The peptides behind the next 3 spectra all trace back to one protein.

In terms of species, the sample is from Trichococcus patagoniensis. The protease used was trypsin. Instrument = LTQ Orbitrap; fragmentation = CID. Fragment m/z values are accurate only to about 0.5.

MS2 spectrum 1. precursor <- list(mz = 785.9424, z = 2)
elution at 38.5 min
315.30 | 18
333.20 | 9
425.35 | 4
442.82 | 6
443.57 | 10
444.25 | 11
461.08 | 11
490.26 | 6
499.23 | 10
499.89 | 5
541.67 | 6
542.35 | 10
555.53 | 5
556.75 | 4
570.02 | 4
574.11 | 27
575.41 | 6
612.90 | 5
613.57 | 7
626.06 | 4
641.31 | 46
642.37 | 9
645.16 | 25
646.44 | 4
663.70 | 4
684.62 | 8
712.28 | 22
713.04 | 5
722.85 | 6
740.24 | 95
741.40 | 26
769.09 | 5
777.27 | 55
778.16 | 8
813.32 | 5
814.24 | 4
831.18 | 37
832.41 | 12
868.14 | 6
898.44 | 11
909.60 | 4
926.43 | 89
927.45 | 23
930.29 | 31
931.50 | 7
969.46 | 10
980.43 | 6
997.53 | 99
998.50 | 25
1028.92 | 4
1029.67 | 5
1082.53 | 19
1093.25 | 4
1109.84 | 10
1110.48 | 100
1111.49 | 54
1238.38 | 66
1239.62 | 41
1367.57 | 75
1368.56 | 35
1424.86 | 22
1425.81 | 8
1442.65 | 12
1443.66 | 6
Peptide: RGQSLVVWALQEGK
Probability: 99%
Assigned peaks:
333.20,y3
461.08,y4
499.23,b9(2+)
542.35,b5
574.11,y5
641.31,b6
642.37,b6 isotope
645.16,y6
712.28,a7
740.24,b7
741.40,b7 isotope
813.32,y7-H2O
831.18,y7
898.44,a8
926.43,b8
927.45,b8 isotope
930.29,y8
969.46,a9
980.43,b9-NH3
997.53,b9
998.50,b9 isotope
1082.53,a10
1110.48,b10
1111.49,b10 isotope
1238.38,b11
1367.57,b12
1368.56,b12 isotope

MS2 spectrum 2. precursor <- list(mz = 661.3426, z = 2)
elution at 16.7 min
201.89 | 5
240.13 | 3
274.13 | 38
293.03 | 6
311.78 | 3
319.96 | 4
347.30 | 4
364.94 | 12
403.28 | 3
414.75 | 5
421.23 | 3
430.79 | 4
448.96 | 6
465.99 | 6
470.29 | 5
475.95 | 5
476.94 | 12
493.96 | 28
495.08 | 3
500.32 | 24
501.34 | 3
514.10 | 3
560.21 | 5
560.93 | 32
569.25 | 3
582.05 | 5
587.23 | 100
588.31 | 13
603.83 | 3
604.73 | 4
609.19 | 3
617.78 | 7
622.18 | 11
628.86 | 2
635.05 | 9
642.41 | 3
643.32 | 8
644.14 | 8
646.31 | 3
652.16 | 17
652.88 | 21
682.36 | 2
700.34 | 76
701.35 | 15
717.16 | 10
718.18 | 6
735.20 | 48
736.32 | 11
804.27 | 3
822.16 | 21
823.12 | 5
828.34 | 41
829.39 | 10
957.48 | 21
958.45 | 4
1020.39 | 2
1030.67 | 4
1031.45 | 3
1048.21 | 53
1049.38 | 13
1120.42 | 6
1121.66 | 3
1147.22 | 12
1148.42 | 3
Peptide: SNYEKISPEVR
Probability: 99%
Assigned peaks:
201.89,b2
274.13,y2
364.94,b3
403.28,y3
414.75,y7(2+)
465.99,a4
475.95,b4-H2O
476.94,b4-NH3
493.96,b4
495.08,b4 isotope
500.32,y4
501.34,y4 isotope
560.93,y9(2+)
569.25,y5-H2O
587.23,y5
588.31,y5 isotope
617.78,y10(2+)
622.18,b5
652.16,precursor-H2O(2+)
682.36,y6-H2O
700.34,y6
701.35,y6 isotope
717.16,b6-H2O
735.20,b6
736.32,b6 isotope
804.27,b7-H2O
822.16,b7
823.12,b7 isotope
828.34,y7
829.39,y7 isotope
957.48,y8
958.45,y8 isotope
1020.39,a9
1048.21,b9
1049.38,b9 isotope
1120.42,y9
1147.22,b10
1148.42,b10 isotope

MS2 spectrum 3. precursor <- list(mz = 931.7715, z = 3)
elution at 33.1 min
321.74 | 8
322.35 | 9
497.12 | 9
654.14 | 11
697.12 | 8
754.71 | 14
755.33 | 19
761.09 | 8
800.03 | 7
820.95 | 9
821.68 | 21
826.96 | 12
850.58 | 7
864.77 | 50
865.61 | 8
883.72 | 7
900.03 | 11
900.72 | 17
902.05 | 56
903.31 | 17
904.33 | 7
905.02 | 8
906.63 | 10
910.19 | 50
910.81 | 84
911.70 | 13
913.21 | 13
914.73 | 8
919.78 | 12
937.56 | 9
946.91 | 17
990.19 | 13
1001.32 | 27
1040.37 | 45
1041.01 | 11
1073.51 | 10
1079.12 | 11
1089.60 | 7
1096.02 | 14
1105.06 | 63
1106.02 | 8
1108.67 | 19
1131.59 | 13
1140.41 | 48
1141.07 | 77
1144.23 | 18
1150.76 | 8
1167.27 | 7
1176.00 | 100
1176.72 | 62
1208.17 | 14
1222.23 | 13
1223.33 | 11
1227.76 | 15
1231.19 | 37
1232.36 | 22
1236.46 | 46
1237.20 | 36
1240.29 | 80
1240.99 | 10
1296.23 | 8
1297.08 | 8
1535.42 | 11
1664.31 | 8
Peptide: SNIQAAETDYKTNVEKVFTC[Carbamidomethyl]GDM[Oxidation]R
Probability: 99%
Assigned peaks:
497.12,b5-NH3
654.14,y5
697.12,b7-NH3
755.33,y6
864.77,y22(3+)
902.05,y7
913.21,b9-NH3
937.56,b17-H2O(2+)
946.91,b17(2+)
990.19,y16(2+)
1001.32,y8
1040.37,y17(2+)
1096.02,y18-H2O(2+)
1105.06,y18(2+)
1131.59,y19-H2O(2+)
1140.41,y19(2+)
1150.76,b20(2+)
1176.00,y20(2+)
1227.76,b22-H2O(2+)
1231.19,y21-H2O(2+)
1236.46,b22(2+)
1240.29,y21(2+)

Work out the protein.
Glutamate synthase (NADH) small subunit (C8U37_10540, A0A2T5IMU9).

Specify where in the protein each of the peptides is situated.
SNYEKISPEVR (13-23), SNIQAAETDYKTNVEKVFTCGDMR (439-462), RGQSLVVWALQEGK (463-476).

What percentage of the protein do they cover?
49 of the 493 residues, or 10%.